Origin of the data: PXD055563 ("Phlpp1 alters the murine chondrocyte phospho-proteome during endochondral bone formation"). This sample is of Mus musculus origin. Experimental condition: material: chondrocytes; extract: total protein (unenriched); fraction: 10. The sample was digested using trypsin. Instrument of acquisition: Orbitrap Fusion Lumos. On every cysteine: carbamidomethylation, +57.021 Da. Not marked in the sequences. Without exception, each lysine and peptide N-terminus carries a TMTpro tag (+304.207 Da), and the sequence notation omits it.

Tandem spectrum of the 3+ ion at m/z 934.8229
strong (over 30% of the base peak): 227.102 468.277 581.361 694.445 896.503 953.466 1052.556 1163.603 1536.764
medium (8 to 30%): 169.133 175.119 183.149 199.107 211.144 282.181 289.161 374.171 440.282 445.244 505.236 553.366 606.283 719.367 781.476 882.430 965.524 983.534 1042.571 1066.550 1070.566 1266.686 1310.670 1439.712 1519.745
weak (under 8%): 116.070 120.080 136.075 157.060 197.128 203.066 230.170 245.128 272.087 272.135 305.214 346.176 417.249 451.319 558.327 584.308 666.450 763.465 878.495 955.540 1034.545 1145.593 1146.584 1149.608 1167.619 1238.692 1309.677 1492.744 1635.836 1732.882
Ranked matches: {"YILSDSSPVPEFPLAYLTSENR": 0.99}
Modified residues: only the fixed ones | Elemental formula: C122[13C]7H197N27[15N]2O40 | Calculated monoisotopic mass: 2801.4448 Da | Mass error: +0.7 ppm | Bonds covered: 20 of 21 | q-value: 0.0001 | Protein: Carnitine O-palmitoyltransferase 2, mitochondrial (Cpt2, P52825) | Protein positions: 275-296 | Taxon: Mus musculus | Precursor neutral mass: 2801.447 Da | Residues the ladder does not order: S19-E20
Annotated peaks: 120.08 is immonium F, 136.08 is immonium Y, 169.13 is int. PV-CO, 175.12 is y(1)+, 183.15 is int. PL-CO, 197.13 is int. PV, 199.11 is int. PE-CO, 203.07 is int. SD, 211.14 is int. PL, 227.10 is int. PE, 245.13 is int. FP, 272.14 is y(2)-NH3+, 282.18 is int. PLA, 289.16 is y(2)+, 305.21 is whole tag, 374.17 is int. PEF, 440.28 is a(1)+, 445.24 is int. PLAY, 468.28 is b(1)+, 505.24 is y(4)+, 553.37 is a(2)+, 558.33 is int. PLAYL, 581.36 is b(2)+, 584.31 is int. PEFPL, 606.28 is y(5)+, 666.45 is a(3)+, 694.45 is b(3)+, 719.37 is y(6)+, 763.47 is b(4)-H2O+, 781.48 is b(4)+, 878.50 is b(5)-H2O+, 882.43 is y(7)+, 896.50 is b(5)+, 953.47 is y(8)+, 955.54 is a(6)+, 965.52 is b(6)-H2O+, 983.53 is b(6)+, 1042.57 is a(7)+, 1052.56 is b(7)-H2O+, 1066.55 is y(9)+, 1070.57 is b(7)+, 1145.59 is y(10)-H2O+, 1146.58 is y(10)-NH3+, 1149.61 is b(8)-H2O+, 1163.60 is y(10)+, 1167.62 is b(8)+, 1238.69 is a(9)+, 1266.69 is b(9)+, 1310.67 is y(11)+, 1439.71 is y(12)+, 1519.75 is y(13)-NH3+, 1536.76 is y(13)+, 1635.84 is y(14)+, 1732.88 is y(15)+